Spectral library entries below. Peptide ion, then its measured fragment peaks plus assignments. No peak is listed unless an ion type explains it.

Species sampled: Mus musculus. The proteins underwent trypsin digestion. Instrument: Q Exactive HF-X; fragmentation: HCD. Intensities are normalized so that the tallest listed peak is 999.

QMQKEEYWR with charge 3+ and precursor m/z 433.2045
(136.076 621) Imm-Y
(175.119 999) y1
(242.096 239) b2-H2O
(361.198 635) y2
(370.153 189) b3-H2O
(427.200 308) prec-H2O+++
(511.240 258) y7-NH3++
(524.261 678) y3
(653.303 474) y4
(764.336 150) y5-H2O
(782.346 345) y5
(910.445 80) y6
Confidence: high, 99%

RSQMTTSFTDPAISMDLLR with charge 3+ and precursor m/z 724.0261
(169.097 335) int. PA
(175.119 175) y1
(213.087 59) int. DP
(282.182 64) int. PAI
(284.123 101) int. DPA
(288.202 57) y2
(344.167 49) b6-H2O++
(387.682 66) b7-H2O++
(401.287 188) y3
(503.239 115) b4
(508.284 261) y9++
(516.315 96) y4
(569.250 60) b10-H2O++
(604.284 132) b5
(626.788 53) b11++
(647.356 205) y5
(687.326 53) b6-H2O
(705.335 175) b6
(734.386 999) y6
(774.354 195) b7-H2O
(792.367 350) b7
(847.470 536) y7
(911.438 95) a8
(918.506 289) y8
(939.435 170) b8
(1015.560 874) y9
(1040.483 144) b9
(1130.589 127) y10
(1155.509 807) b10
(1231.630 63) y11
(1323.597 140) b12
Confidence: high, 99%

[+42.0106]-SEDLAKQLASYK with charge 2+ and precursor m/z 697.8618
(129.102 999) y1-H2O
(136.076 784) Imm-Y
(147.113 782) y1
(241.081 231) b2-H2O
(245.077 325) int. ED
(310.175 309) y2
(374.119 799) b3
(397.209 346) y3
(459.209 125) a4
(468.247 288) y4
(487.202 351) b4
(511.308 160) y9++
(558.236 150) b5
(568.820 171) y10++
(581.333 185) y5
(709.391 230) y6
(837.470 567) y7
(908.521 443) y8
(1136.636 115) y10
Confidence: high, 99%